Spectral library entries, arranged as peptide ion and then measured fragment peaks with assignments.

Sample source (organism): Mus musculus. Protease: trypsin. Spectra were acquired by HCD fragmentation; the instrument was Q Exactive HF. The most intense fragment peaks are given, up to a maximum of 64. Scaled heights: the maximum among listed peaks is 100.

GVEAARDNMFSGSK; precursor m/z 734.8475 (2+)
129.102 [100.0] = a2+ | 726.337 [46.4] = parent-NH3++ | 725.838 [43.7] = parent-H2O++ | 378.199 [38.8] = y4+ | 147.113 [38.4] = y1+ | 1091.491 [30.8] = b10+
234.145 [27.0] = y2+ | 724.820 [26.8] | 725.331 [26.2] | 175.119 [25.4] | 1235.559 [24.9] = b12+ | 291.167 [23.0] = y3+
665.888 [21.5] | 130.087 [21.4] = y1-NH3+ | 120.081 [18.4] = Imm-F | 813.387 [17.4] = b8+ | 212.762 [17.4] | 157.097 [17.3] = b2+
1092.481 [16.5] | 259.093 [15.8] | 1340.622 [15.3] | 1063.507 [15.2] = a10+ | 677.365 [14.9] | 944.419 [14.9] = b9+
576.321 [14.0] | 1323.583 [13.5] | 466.749 [12.7] | 916.451 [12.7] | 671.404 [12.6] | 699.348 [11.9] = b7+
1294.567 [11.8] = y12-H2O+ | 1322.560 [11.4] | 716.386 [11.3] | 1212.571 [11.2] | 241.083 [11.2] | 540.261 [11.1]
591.301 [10.6] | 656.802 [10.5] = y12++ | 1166.889 [10.5] | 521.258 [10.2] | 1057.979 [9.7] | 834.372 [9.5]
388.137 [9.1] | 136.074 [8.9] | 402.182 [8.6] | 286.142 [8.5] = b3+ | 360.189 [8.2] = y4-H2O+ | 142.125 [7.8]
How sure: very strong, 99%